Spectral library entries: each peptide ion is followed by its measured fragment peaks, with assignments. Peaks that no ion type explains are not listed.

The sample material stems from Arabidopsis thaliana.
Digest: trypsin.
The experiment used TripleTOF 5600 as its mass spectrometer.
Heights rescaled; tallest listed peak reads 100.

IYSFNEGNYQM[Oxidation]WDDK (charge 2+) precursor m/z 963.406
- 136.0765; 13 imm Y
- 249.1600; 43 a2
- 262.1427; 21 y2
- 277.1541; 28 b2
- 364.1936; 18 b3
- 377.1653; 29 y3
- 563.2488; 49 y4
- 625.2934; 16 b5
- 710.2785; 41 y5
- 754.3381; 22 b6
- 825.3414; 33 y13²⁺
- 838.3493; 24 y6
- 906.8629; 13 y14²⁺
- 954.3955; 21 p-H2O²⁺
- 954.8831; 24 p-NH3²⁺
- 1001.3992; 35 y7
- 1108.4639; 20 y9-CH4SO
- 1115.4517; 28 y8
- 1172.4633; 100 y9
- 1301.5208; 38 y10
- 1351.5507; 19 y11-CH4SO
- 1363.5708; 18 b11
- 1415.5343; 44 y11
- 1562.6359; 23 y12
- 1585.6625; 15 y13-CH4SO
- 1649.6410; 60 y13
- 1664.6680; 13 b13
Match probability: 0.99

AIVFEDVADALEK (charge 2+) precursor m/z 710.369
- 157.1331; 7 a2
- 185.1281; 26 b2
- 284.1980; 40 b3
- 618.3151; 14 y11²⁺
- 646.3431; 33 y6
- 745.4176; 10 y7
- 774.4100; 15 b7
- 860.4343; 48 y8
- 971.4536; 11 y9-H2O
- 989.4828; 37 y9
- 1136.5497; 100 y10
- 1235.6106; 11 y11
Match probability: 0.99

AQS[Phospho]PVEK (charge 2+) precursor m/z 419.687
- 130.0862; 38 y1-NH3
- 147.1122; 16 y1
- 183.0783; 14 b2-NH3
- 200.1036; 44 b2
- 258.1466; 58 y2-H2O
- 276.1527; 48 y2
- 375.2204; 32 y3
- 384.1748; 12 y6²⁺
- 411.1771; 16 p-NH3²⁺
- 472.2724; 67 y4
- 541.2950; 100 y5-H3PO4
- 594.2930; 8 b6-H3PO4
- 621.2681; 12 y5-H2O
- 639.2745; 62 y5
- 750.3073; 24 y6-NH3
Match probability: 0.99

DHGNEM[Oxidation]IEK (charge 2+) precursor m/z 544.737
- 110.0725; 31 imm H
- 225.0989; 31 a2
- 235.0805; 16 b2-H2O
- 253.0946; 100 b2
- 258.1435; 41 y2-H2O
- 276.1563; 19 y2
- 292.1054; 22 b3-H2O
- 309.1309; 19 internal-HGN
- 310.1143; 37 b3
- 424.1569; 44 b4
- 487.2165; 28 y8²⁺
- 535.7355; 28 p-H2O²⁺
- 536.2166; 12 p-NH3²⁺
- 553.1987; 42 b5
- 601.3209; 16 y5-CH4SO
- 636.2359; 16 b6-CH4SO
- 700.2256; 41 b6
- 772.3849; 62 y7-CH4SO
- 779.3505; 16 y6
- 813.3282; 16 b7
- 836.3901; 71 y7
- 942.3565; 31 b8
Match probability: 0.99